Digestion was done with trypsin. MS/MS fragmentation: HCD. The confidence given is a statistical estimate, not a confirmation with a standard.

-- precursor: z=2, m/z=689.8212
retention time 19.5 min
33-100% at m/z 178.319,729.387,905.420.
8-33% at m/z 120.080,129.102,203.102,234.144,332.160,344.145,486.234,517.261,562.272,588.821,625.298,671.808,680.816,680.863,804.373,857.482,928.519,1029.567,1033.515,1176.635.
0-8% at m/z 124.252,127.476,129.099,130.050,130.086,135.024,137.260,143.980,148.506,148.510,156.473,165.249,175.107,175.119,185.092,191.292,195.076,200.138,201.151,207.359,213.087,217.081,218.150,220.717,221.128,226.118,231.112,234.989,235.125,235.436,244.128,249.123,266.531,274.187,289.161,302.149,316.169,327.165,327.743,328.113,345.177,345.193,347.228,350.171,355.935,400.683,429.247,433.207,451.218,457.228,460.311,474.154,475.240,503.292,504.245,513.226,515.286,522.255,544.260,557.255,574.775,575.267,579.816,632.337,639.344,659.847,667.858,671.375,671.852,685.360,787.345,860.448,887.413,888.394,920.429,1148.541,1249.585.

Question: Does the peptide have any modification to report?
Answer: Affirmative: acetylation on the N-terminus.

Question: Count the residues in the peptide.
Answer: Peptide length = 12 residues.

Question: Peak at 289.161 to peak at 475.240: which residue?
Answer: Difference 186.079, in line with tryptophan (W) (residue mass 186.079).

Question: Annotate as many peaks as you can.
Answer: y(1) +R at 175.119; y(3) +GG at 289.161; y(4) +W at 475.240; y(5) +S at 562.272; y(7) +NQ at 804.373; y(8) +T at 905.420; y(9) +K at 1033.515; y(9)^2+ at 517.261; y(10) +D at 1148.541; y(10)^2+ at 574.775; y(11) +T at 1249.585; y(11)^2+ at 625.298; b(1) +(ac)-S at 130.050; b(5) at 575.267; y(4)-18 at 457.228; y(5)-18 at 544.260; y(7)-17 at 787.345; y(8)-18 at 887.413; y(8)-17 at 888.394; b(2)-18 at 213.087; b(3)-18 at 328.113; b(5)-18 at 557.255; a(2) at 203.102; precursor-18^2+ at 680.816; int(TDK-18) at 327.165; int(TDK) at 345.177

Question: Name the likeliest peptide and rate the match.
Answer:
1. (ac)-STDKTNQSWGGR (confidence 0.99)
Another precursor seems to contribute: TTFTAKPETVQR [z=2] - b(3) at 350.171; b(4) at 451.218; y(4) at 503.292; b(5) at 522.255; y(5) at 632.337; y(6) at 729.387; y(7) at 857.482; y(8) at 928.519; y(9) at 1029.567; y(10) at 1176.635